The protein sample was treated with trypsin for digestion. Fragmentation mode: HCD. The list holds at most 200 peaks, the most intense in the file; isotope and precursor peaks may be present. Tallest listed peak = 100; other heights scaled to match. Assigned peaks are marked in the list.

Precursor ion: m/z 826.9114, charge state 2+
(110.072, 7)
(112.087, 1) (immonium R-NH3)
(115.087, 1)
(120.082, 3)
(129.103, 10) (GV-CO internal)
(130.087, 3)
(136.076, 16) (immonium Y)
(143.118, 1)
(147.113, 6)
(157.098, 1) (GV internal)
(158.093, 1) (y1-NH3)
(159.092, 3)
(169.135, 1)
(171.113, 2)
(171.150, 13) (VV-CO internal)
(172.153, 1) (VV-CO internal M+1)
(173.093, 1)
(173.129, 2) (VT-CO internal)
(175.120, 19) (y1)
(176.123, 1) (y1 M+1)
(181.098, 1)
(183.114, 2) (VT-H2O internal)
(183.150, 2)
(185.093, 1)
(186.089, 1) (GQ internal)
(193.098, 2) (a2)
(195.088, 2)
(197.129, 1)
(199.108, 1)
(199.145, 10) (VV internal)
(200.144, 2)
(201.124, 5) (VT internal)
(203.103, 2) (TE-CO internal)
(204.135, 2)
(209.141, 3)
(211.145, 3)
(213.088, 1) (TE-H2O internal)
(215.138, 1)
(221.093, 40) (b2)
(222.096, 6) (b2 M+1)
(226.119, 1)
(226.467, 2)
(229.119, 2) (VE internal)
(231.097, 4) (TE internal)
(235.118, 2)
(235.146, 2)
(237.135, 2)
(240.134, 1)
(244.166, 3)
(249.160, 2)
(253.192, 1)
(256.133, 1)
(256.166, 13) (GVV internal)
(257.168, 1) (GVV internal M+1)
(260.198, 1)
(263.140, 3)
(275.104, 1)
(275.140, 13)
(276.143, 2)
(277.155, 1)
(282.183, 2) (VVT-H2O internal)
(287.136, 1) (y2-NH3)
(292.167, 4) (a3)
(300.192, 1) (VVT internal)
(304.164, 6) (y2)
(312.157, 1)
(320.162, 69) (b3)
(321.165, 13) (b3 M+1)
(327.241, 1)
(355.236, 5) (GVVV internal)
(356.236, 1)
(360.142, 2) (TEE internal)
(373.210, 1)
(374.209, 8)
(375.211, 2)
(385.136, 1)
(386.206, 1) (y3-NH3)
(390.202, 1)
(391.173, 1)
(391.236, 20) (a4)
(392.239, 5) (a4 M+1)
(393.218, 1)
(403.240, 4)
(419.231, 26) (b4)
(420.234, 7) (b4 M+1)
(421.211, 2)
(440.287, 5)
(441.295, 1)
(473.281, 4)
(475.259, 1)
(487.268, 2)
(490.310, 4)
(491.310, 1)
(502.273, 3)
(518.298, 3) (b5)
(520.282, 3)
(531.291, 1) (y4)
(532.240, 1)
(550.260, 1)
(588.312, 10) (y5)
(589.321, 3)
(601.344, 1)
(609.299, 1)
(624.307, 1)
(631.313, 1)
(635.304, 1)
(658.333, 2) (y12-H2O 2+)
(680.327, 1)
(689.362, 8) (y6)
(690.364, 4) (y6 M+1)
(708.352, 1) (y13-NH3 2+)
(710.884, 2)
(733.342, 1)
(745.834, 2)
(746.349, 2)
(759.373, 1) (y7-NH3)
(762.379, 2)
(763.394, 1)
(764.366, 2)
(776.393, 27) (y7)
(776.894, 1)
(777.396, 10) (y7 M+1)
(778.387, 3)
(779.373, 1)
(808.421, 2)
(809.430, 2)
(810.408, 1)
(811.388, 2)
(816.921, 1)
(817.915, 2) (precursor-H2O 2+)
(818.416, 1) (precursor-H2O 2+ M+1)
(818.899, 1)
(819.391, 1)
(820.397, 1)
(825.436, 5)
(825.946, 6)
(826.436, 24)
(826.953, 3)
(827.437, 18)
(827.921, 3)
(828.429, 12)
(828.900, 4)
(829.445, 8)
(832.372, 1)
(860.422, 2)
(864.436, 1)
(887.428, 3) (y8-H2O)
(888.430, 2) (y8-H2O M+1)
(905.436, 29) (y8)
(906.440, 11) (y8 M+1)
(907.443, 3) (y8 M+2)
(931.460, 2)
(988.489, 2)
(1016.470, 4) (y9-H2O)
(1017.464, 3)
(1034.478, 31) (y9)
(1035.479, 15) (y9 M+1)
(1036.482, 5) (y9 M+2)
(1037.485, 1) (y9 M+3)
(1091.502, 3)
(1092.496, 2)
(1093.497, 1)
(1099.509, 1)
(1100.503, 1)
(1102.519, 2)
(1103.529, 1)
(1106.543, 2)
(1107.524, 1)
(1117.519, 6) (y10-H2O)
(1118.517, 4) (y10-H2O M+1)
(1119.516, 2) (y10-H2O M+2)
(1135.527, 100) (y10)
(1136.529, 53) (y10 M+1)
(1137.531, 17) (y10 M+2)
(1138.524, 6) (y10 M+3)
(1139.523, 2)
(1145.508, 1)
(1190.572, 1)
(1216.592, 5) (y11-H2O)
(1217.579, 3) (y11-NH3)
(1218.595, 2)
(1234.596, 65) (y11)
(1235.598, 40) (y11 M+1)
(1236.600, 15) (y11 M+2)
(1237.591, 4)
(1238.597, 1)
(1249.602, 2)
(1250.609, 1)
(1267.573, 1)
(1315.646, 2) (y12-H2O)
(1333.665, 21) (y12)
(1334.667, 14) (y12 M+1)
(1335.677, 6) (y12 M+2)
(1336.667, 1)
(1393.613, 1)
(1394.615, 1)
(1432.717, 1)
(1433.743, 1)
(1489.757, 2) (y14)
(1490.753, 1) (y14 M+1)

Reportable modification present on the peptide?
The answer is no.

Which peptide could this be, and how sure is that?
{"YGVVVTEESTGQVER": "confident"}

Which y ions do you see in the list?
y1, y2, y4, y5, y6, y7, y8, y9, y10, y11, y12 and y14.

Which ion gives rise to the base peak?
mz=1135.527; ion=y10; description=the last 10 residues (TEESTGQVER), charge 1+

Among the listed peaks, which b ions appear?
b2, b3, b4 and b5.

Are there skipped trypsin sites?
No missed sites.